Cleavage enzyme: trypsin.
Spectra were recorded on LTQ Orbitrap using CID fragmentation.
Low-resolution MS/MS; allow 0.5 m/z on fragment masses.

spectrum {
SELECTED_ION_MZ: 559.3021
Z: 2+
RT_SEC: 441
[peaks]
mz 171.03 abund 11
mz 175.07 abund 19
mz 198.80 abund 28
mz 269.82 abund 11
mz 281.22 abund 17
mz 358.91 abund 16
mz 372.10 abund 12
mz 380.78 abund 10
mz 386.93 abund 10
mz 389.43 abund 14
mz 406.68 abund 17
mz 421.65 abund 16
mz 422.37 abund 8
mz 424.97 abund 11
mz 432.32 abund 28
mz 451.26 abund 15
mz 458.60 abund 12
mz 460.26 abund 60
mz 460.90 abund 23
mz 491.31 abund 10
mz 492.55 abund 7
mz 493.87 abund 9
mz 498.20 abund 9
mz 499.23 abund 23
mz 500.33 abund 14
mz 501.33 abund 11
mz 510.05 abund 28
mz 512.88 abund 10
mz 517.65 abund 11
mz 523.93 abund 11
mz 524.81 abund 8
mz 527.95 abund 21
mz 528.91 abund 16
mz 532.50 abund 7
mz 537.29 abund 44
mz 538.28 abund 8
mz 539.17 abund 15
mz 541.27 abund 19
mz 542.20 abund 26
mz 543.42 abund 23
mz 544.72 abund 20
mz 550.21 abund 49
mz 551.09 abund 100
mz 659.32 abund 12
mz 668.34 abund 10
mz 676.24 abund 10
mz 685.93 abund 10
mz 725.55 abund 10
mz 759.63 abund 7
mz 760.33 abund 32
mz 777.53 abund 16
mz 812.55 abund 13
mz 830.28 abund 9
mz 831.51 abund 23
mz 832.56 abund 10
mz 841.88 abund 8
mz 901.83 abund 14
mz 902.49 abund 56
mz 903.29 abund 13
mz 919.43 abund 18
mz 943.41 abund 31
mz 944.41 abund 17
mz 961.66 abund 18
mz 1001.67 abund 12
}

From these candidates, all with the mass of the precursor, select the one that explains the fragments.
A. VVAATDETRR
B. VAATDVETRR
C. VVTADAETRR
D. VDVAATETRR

Option A: VVAATDETRR. Matched b and y ions: 13 for A, 7 for B, 8 for C and 6 for D.

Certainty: almost certain
Explained peaks: a2+ = 171.03, y1+ = 175.07, y3+ = 432.32, y8++ = 460.26, b6-H2O+ = 539.17, precursor-H2O++ = 550.21, precursor-NH3++ = 551.09, b7-H2O+ = 668.34, y5+ = 676.24, y6-NH3+ = 760.33, y8+ = 919.43, b9+ = 943.41, b9+ iso1 = 944.41